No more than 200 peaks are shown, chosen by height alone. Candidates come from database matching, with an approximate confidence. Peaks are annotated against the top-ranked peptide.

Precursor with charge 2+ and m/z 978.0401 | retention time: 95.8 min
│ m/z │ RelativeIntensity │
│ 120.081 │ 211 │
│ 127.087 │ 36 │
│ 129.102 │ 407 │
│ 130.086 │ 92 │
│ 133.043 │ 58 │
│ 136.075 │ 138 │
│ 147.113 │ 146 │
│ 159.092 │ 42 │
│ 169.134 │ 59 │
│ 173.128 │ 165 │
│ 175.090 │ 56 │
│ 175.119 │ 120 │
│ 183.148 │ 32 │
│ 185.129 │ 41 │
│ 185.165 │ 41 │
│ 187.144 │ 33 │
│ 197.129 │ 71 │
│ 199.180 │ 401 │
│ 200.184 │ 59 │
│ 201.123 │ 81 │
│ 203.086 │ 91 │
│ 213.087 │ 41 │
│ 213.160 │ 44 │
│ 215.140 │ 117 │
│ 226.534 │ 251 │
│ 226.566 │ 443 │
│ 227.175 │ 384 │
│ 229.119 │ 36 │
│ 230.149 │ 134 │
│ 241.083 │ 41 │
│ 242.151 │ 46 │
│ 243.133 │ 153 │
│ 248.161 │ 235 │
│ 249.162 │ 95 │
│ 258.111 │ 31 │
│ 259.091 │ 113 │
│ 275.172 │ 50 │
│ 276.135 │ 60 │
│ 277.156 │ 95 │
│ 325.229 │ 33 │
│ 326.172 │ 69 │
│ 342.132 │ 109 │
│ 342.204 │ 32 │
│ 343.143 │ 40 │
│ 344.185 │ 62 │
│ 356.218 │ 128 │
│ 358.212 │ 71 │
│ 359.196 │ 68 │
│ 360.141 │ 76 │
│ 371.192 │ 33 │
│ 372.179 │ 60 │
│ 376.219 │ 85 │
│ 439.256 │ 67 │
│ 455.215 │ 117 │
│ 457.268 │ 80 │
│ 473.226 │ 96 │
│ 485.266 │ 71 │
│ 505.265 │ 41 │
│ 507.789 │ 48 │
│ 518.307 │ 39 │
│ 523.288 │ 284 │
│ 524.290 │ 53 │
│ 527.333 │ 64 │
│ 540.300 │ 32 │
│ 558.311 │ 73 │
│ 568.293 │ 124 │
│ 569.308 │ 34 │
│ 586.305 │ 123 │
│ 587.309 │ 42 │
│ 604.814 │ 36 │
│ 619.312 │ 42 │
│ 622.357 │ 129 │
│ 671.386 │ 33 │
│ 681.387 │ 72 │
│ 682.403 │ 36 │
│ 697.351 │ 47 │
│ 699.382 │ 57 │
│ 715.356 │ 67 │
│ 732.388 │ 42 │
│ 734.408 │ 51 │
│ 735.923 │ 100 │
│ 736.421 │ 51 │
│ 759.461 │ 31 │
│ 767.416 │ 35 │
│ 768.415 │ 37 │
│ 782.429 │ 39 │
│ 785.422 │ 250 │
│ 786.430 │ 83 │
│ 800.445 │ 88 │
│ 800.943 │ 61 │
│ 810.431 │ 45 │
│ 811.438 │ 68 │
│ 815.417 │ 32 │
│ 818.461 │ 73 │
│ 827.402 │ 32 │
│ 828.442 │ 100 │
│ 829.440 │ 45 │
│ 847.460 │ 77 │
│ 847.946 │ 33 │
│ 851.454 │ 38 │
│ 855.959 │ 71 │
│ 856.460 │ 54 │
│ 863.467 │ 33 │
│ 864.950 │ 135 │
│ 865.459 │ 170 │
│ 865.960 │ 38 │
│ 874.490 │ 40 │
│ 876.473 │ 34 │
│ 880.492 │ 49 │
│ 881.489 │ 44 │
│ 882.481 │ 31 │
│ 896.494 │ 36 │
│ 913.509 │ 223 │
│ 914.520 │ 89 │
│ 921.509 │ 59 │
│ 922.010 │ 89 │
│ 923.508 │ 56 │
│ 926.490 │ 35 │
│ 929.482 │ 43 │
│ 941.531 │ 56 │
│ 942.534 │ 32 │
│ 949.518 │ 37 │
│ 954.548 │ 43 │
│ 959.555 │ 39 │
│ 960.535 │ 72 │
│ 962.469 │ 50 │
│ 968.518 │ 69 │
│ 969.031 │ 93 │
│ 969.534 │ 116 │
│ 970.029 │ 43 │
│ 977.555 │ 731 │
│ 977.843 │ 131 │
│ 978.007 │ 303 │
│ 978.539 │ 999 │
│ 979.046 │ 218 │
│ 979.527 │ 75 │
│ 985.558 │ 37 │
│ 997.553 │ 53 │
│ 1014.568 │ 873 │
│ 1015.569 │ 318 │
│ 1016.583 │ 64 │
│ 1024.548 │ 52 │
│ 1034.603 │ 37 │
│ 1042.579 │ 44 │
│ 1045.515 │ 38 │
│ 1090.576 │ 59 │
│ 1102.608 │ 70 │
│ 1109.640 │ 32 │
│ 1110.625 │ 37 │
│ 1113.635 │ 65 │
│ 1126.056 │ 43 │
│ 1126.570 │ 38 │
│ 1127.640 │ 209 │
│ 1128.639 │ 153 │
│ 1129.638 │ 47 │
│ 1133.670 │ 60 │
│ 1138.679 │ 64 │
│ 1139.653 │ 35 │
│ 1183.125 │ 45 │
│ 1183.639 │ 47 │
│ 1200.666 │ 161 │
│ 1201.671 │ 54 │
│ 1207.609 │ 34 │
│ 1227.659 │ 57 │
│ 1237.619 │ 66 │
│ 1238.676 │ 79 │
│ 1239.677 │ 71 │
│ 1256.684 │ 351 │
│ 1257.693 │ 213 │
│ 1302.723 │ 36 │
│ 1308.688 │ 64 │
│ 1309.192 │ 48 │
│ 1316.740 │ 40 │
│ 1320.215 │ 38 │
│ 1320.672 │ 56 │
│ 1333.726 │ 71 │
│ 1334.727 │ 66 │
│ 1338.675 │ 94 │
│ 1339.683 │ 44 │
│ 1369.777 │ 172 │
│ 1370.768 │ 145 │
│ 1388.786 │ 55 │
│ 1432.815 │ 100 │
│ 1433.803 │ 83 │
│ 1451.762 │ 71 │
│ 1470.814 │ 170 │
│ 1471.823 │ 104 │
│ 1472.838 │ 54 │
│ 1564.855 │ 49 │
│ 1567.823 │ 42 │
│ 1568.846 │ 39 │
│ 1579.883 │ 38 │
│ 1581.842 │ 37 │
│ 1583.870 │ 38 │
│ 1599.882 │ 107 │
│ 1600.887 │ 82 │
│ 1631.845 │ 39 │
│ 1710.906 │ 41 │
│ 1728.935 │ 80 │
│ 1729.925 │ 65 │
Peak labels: y1 +K = 147.113, y2 +T = 248.161, y3 +Q = 376.219, y4 +F = 523.288, y5 +V = 622.357, y6 +Y = 785.422, y7 +K = 913.509, y8 +T = 1014.568, y8^2 = 507.789, y9 +L = 1127.640, y10 +E = 1256.684, y11 +L = 1369.777, y12 +T = 1470.814, y12^2 = 735.923, y13 +E = 1599.882, y13^2 = 800.445, y14 +E = 1728.935, y14^2 = 864.950, y15^2 +L = 921.509, b2 +LL = 227.175, b3 +E = 356.218, b4 +E = 485.266, b5 +T = 586.305, b6 +L = 699.382, b7 +E = 828.442, b8 +L = 941.531, b9 +T = 1042.579, b11 +KY = 1333.726, b12 +V = 1432.815, b13 +F = 1579.883, y1-H2O = 129.102, y1-NH3 = 130.086, y2-H2O = 230.149, y3-H2O = 358.212, y3-NH3 = 359.196, y6-H2O = 767.416, y7-NH3 = 896.494, y8-NH3 = 997.553, y9-H2O = 1109.640, y9-NH3 = 1110.625, y10-H2O = 1238.676, y13-H2O = 1581.842, y14-H2O = 1710.906, y14-H2O^2 = 855.959, b5-H2O = 568.293, b6-H2O = 681.387, b7-H2O = 810.431, b8-H2O = 923.508, b9-H2O = 1024.548, a2 = 199.180, a4 = 457.268, a5 = 558.311, precursor-H2O^2 = 969.031, TL-CO internal = 187.144, TL-H2O internal = 197.129, TL internal = 215.140, EE-H2O internal = 241.083, LE internal = 243.133, EE internal = 259.091, FQ internal = 276.135, ETL-H2O internal = 326.172, EET-H2O internal = 342.132, ETL internal = 344.185, EET internal = 360.141, LEE internal = 372.179, LEET internal = 473.226, immonium F = 120.081, immonium Y = 136.075, a2 iso1 = 200.184, y2 iso1 = 249.162, y4 iso1 = 524.290, b5 iso1 = 587.309, y12^2 iso1 = 736.421, y6 iso1 = 786.430, y13^2 iso1 = 800.943, b7 iso1 = 829.440, y14-H2O^2 iso1 = 856.460, y14^2 iso1 = 865.459, y14^2 iso2 = 865.960, y7 iso1 = 914.520, y15^2 iso1 = 922.010, b8 iso1 = 942.534, precursor-H2O^2 iso1 = 969.534, precursor-H2O^2 iso2 = 970.029, y8 iso1 = 1015.569, y9 iso1 = 1128.639, y9 iso2 = 1129.638, y10-H2O iso1 = 1239.677, y10 iso1 = 1257.693, b11 iso1 = 1334.727, y12 iso1 = 1471.823, y12 iso2 = 1472.838, y13 iso1 = 1600.887, y14 iso1 = 1729.925
Best hit: LLEETLELTKYVFQTK, 0.99
Elemental formula: C91H147N19O28
Calculated monoisotopic mass: 1954.0663 Da
Precursor mass error: -0.3 ppm
Matched intensity: 56%
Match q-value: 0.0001
Species: Fervidobacterium pennivorans
Order taken from the database: none

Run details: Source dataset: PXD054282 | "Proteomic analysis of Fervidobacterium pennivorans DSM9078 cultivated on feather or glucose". The origin of the sample is Fervidobacterium pennivorans DSM 9078. Sample details: strain: DSM 9078; genome: CP003260. Protease for the digest: trypsin. Acquired on Orbitrap Exploris 480.